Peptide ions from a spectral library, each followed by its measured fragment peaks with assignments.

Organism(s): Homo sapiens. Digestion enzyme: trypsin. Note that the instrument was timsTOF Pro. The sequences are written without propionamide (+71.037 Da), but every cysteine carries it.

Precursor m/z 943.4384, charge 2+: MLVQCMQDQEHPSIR
214.111/15|245.132/17 [b2]|
288.205/14 [y2]|316.157/10|
367.156/10|397.213/55|
472.290/136 [y4]|510.294/34|
609.353/69 [y5]|699.750/12|
707.817/11 [y11^2]|725.374/15|
738.390/26 [y6]|761.411/26|
821.370/35 [y13^2]|866.438/18 [y7]|
866.461/15|878.937/20|
939.087/18|982.479/13|
1033.538/17|1109.516/25 [y9]|
1240.548/15|1376.656/27|
1414.593/42 [b11]|1542.681/14 [y12]|
1642.741/47|1867.863/40|
1885.868/1000 [precursor]
Certainty: almost certain